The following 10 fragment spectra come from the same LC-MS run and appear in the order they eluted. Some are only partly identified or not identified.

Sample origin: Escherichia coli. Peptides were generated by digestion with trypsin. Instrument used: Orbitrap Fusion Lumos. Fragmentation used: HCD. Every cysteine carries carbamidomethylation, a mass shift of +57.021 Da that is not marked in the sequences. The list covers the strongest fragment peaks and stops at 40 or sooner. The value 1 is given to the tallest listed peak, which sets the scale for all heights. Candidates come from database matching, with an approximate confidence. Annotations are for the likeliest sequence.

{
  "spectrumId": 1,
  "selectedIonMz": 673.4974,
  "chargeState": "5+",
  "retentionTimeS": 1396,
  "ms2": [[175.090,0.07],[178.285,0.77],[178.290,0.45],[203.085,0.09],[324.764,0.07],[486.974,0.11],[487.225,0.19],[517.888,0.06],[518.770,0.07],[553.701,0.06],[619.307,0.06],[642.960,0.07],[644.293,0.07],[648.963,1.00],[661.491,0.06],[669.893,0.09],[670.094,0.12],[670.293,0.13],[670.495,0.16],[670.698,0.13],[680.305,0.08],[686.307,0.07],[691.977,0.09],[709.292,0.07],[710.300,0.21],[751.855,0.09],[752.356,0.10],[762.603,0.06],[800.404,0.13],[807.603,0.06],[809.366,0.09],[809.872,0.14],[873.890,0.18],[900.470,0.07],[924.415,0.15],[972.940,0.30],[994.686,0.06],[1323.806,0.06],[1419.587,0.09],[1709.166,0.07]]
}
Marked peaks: none
Peptide candidates: none found
Measured neutral mass: 3362.451 Da

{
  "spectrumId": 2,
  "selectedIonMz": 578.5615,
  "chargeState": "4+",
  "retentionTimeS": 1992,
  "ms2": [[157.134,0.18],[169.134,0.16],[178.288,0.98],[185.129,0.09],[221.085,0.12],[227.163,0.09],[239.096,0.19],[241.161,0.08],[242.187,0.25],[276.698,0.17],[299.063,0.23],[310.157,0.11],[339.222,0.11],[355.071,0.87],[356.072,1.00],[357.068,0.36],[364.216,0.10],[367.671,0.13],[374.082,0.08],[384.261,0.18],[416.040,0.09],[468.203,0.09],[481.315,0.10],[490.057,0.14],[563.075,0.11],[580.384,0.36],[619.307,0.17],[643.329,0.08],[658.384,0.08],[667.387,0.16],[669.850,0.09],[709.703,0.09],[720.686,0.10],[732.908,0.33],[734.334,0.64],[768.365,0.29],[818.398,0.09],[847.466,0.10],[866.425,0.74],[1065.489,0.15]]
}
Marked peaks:
619.307: y6
310.157: y6²⁺
734.334: y7
367.671: y7²⁺
1065.489: y10
768.365: y14²⁺
866.425: y16²⁺
643.329: y18³⁺
709.703: y20³⁺
185.129: b2
384.261: b4
481.315: b5
241.161: b5²⁺
580.384: b6
339.222: b7²⁺
667.387: b13²⁺
732.908: b14²⁺
658.384: b13-H2O²⁺
157.134: a2
242.187: internal LK
Peptide candidates:
  ALKAPVPVYAHVSMIN[Deamidated]GDDGKK (very high, 99%)
Elemental formula: C103H167N27O31S
Measured neutral mass: 2310.217 Da

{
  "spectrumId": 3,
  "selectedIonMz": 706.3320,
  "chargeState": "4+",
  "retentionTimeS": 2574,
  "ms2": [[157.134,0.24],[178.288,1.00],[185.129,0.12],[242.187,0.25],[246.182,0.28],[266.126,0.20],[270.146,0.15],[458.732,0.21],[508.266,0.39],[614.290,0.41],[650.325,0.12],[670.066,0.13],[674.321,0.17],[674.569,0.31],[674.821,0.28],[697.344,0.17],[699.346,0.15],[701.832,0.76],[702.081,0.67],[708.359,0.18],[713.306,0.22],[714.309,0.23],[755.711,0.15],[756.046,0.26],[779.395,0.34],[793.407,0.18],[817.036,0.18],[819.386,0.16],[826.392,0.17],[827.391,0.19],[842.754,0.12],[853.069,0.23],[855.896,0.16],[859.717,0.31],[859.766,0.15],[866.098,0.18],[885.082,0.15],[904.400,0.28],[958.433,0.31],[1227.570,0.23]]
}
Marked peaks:
246.182: y2
708.359: y6
779.395: y7
458.732: y8²⁺
508.266: y9²⁺
855.896: y16²⁺
819.386: y22³⁺
853.069: y23³⁺
674.321: y24⁴⁺
266.126: b3
904.400: b17²⁺
859.717: b24³⁺
701.832: parent-H2O⁴⁺
702.081: parent-NH3⁴⁺
674.569: y24⁴⁺ 13C
674.821: y24⁴⁺ 13C2
Peptide candidates:
  AGHTAQVNWFHAAEN[Deamidated]GDVHAFADEVK (moderate, 75%)
Measured neutral mass: 2821.299 Da

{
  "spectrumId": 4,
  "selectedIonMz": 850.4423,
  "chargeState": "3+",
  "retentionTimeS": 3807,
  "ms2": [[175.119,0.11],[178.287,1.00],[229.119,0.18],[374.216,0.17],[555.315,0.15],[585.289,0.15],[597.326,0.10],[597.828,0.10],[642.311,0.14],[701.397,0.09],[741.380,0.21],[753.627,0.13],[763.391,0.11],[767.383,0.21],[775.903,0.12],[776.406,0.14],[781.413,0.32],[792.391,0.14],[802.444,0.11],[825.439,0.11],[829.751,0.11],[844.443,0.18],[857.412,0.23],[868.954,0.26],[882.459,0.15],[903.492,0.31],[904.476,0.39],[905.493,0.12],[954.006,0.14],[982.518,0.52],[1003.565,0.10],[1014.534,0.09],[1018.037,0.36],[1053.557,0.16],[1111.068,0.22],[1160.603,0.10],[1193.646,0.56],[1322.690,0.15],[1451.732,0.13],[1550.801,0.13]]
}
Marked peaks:
175.119: y1
781.413: y6
882.459: y7
1193.646: y10
597.326: y10²⁺
1322.690: y11
1451.732: y12
1550.801: y13
775.903: y13²⁺
825.439: y14²⁺
868.954: y15²⁺
904.476: y16²⁺
954.006: y17²⁺
982.518: y18²⁺
1018.037: y19²⁺
1053.557: y20²⁺
1111.068: y21²⁺
1160.603: y22²⁺
229.119: b2
585.289: b6
642.311: b7
741.380: b8
597.828: y10²⁺ 13C
776.406: y13²⁺ 13C
Peptide candidates:
  LDVDAAGVASVVEEPTLTPHQFPR selected as M+1 (very high, 99%)
Elemental formula: C113H178N30O37
Measured neutral mass: 2548.305 Da (M+1 peak)

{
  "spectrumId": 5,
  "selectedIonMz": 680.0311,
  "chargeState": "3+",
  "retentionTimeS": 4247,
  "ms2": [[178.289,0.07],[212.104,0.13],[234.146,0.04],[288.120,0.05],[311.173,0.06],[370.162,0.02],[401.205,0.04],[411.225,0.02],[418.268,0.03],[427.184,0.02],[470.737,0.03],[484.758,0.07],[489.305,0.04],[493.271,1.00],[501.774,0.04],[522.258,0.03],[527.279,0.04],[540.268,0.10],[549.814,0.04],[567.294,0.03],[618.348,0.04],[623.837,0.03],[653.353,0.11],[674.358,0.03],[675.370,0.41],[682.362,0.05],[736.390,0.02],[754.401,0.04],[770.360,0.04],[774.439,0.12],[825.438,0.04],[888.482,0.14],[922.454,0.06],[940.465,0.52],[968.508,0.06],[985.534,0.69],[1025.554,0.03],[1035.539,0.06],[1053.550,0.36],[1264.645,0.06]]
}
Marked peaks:
234.146: y2
418.268: y4
489.305: y5
618.348: y6
675.370: y7
774.439: y8
888.482: y9
985.534: y10
493.271: y10²⁺
549.814: y11²⁺
411.225: b4
540.268: b5
653.353: b6
754.401: b7
825.438: b8
940.465: b9
1053.550: b10
1264.645: b12
968.508: y10-NH3
484.758: y10-NH3²⁺
522.258: b5-H2O
736.390: b7-H2O
922.454: b9-H2O
1035.539: b10-H2O
1025.554: a10
674.358: parent-NH3³⁺
212.104: internal PN
288.120: internal TAD
311.173: internal PNV
370.162: internal PE[Methyl]E
401.205: internal ITAD
427.184: internal GPE[Methyl]E
Peptide candidates:
  LGPE[Methyl]EITADIPNVGEAALSK (moderate, 80%)
  LGPEE[Methyl]ITADIPNVGEAALSK (very low, 5%)
Too few site-determining ions to place the modification firmly.
Measured neutral mass: 2037.071 Da

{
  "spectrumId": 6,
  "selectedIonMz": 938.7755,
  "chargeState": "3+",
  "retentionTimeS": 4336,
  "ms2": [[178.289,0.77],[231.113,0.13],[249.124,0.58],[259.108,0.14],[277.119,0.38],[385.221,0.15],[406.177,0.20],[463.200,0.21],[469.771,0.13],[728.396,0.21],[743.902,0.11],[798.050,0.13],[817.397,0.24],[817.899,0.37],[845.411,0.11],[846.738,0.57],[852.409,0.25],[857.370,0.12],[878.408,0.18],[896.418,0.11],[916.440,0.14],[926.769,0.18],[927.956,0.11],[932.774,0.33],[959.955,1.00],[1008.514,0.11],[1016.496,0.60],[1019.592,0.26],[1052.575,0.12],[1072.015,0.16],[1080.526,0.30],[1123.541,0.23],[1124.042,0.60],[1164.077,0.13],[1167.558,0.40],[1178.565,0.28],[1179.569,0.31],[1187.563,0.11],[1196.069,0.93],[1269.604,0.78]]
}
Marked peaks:
385.221: y3
728.396: y6
469.771: y8²⁺
1052.575: y9
852.409: y14²⁺
916.440: y15²⁺
959.955: y16²⁺
1016.496: y17²⁺
1080.526: y18²⁺
1124.042: y19²⁺
1167.558: y20²⁺
1196.069: y21²⁺
1269.604: y22²⁺
846.738: y22³⁺
277.119: b2
896.418: b8
927.956: y16-CH4SO²⁺
1072.015: y18-NH3²⁺
1164.077: y21-CH4SO²⁺
1187.563: y21-NH3²⁺
259.108: b2-H2O
406.177: b3-H2O
463.200: b4-H2O
878.408: b8-H2O
249.124: a2
932.774: parent-H2O³⁺
Peptide candidates:
  EFFGSSQLSQFM[Oxidation]DQNNPLSE[Methyl]ITHK (high, 85%)
Elemental formula: C123H184N32O42S
Measured neutral mass: 2813.305 Da

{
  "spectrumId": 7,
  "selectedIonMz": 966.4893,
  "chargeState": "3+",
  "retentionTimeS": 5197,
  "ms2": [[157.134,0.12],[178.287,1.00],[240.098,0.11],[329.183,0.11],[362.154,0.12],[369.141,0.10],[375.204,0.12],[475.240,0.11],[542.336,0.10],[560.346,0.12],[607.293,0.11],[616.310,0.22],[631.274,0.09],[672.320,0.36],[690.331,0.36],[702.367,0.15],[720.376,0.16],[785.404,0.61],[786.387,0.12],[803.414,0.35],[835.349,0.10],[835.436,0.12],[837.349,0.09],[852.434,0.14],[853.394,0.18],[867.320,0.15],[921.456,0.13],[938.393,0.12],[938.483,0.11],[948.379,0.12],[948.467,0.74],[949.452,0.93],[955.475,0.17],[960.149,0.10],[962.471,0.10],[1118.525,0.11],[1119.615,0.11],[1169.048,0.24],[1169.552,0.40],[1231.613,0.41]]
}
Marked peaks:
475.240: y8²⁺
1231.613: y11
616.310: y11²⁺
1169.048: y20²⁺
560.346: b5
542.336: b5-H2O
960.149: parent-H2O³⁺
1169.552: y20²⁺ 13C
Peptide candidates:
  LFSIVPDYDLNIM[Oxidation]QPGQGLTEITCR selected as M+1 (very low, 30%)
Measured neutral mass: 2896.446 Da (M+1 peak)

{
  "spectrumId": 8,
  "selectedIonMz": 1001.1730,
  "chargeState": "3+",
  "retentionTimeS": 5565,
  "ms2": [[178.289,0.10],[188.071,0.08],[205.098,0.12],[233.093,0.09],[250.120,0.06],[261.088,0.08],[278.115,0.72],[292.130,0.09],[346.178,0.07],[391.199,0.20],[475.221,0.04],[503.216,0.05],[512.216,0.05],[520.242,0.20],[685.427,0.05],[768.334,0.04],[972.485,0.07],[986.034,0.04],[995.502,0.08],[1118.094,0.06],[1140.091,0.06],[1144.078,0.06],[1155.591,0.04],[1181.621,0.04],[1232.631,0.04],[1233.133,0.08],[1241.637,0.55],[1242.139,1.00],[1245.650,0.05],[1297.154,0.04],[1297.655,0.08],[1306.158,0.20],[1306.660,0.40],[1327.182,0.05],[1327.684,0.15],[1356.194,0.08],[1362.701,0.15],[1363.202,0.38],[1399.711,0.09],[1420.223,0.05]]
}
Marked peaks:
205.098: y1
292.130: y2
512.216: y4
768.334: y6
1327.684: y11
1241.637: y21²⁺
1306.158: y22²⁺
1362.701: y23²⁺
278.115: b2
391.199: b3
520.242: b4
1181.621: b20²⁺
1245.650: b21²⁺
1327.182: b22²⁺
1232.631: y21-H2O²⁺
1233.133: y21-NH3²⁺
1297.154: y22-H2O²⁺
1297.655: y22-NH3²⁺
261.088: b2-NH3
503.216: b4-NH3
250.120: a2
995.502: parent-NH3³⁺
1242.139: y21²⁺ 13C
1306.660: y22²⁺ 13C
1363.202: y23²⁺ 13C
Peptide candidates:
  YNIEPVITLSHFEMPLHLVQQYGSW (high, 90%)
Elemental formula: C141H205N33O38S
Measured neutral mass: 3000.497 Da

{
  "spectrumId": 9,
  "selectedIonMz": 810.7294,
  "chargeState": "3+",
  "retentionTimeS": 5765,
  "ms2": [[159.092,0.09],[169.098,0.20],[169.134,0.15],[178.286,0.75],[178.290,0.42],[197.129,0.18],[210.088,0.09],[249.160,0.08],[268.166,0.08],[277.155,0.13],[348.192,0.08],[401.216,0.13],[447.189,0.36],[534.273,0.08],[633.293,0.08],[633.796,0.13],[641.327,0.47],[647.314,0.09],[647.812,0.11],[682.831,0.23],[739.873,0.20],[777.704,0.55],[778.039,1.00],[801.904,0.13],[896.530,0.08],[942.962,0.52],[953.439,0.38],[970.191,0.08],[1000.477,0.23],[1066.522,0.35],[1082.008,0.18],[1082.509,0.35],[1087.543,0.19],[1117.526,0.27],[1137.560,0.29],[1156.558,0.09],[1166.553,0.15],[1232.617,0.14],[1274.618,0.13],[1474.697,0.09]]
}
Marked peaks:
953.439: y8
1066.522: y9
1137.560: y10
1274.618: y11
1474.697: y13
942.962: y17²⁺
1000.477: y18²⁺
1082.008: y19²⁺
1117.526: y20²⁺
777.704: y21³⁺
197.129: b2
268.166: b3
1156.558: b11
647.314: b12²⁺
682.831: b13²⁺
169.134: a2
447.189: internal PAYD
647.812: b12²⁺ 13C
778.039: y21³⁺ 13C
1082.509: y19²⁺ 13C
Peptide candidates:
  VPAYDPE[Methyl]AVAEHAIGMMMTLNR (very low, 35%)
Measured neutral mass: 2429.166 Da

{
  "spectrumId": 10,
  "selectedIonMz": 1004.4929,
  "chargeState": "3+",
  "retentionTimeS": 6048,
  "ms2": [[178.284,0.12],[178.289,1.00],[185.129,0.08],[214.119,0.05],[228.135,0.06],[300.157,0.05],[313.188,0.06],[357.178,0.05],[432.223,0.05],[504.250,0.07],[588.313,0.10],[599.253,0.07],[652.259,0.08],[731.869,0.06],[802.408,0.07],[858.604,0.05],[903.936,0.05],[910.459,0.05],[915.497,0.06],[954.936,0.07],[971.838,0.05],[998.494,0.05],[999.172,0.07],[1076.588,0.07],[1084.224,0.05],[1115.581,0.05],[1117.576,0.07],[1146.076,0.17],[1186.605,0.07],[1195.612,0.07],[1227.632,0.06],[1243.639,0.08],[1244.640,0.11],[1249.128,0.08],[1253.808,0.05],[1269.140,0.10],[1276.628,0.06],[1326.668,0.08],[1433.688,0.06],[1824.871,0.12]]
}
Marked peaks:
432.223: y3
588.313: y5
802.408: y7
915.497: y8
1115.581: y10
1186.605: y11
1243.639: y12
1824.871: b18
998.494: parent-NH3³⁺
1244.640: y12 13C
Peptide candidates:
  AFTEAQAEAMVTIVFSAGAEALDVGVEQR selected as M+1 (low, 60%)
  AFTEAQ[Deamidated]AEAMVTIVFSAGAEALDVGVEQR (very low, 30%)
A deamidated peptide is hard to tell from a heavier isotope of the unmodified one.
Measured neutral mass: 3010.457 Da (M+1 peak)